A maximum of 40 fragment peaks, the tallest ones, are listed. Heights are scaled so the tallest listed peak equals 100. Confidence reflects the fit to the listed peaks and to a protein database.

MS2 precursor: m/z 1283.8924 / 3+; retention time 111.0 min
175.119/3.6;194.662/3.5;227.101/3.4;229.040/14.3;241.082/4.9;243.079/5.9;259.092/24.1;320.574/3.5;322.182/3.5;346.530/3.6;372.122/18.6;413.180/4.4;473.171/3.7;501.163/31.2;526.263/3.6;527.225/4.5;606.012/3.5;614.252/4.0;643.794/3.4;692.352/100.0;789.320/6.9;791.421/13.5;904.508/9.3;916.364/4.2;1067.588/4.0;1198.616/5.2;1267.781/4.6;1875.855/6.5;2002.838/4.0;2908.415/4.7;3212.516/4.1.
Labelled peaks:
175.119 y1
227.101 int(PE)
241.082 int(EE-H2O)
243.079 b2
259.092 int(EE)
322.182 y2
372.122 b3
413.180 int(PEW)
473.171 a4
501.163 b4
526.263 int(LPEW)
527.225 int(PEWN)
614.252 b5
692.352 y6
789.320 int(PEWNFD)
791.421 y7
904.508 y8
1198.616 y10
Rank 1: C(pyrocam)VEELPEWNFDGSSTLQSEGSNSDMYLVPAAMFR
Confidence in the match: low
Neutral mass: 3848.655 Da

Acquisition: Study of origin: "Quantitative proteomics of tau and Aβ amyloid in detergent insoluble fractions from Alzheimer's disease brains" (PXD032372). The sample was prepared from Homo sapiens. Sample conditions: material: frontal cortex; clinical group: Alzheimer's disease. Digestion of the proteins employed trypsin. These are HCD spectra acquired on Orbitrap Eclipse.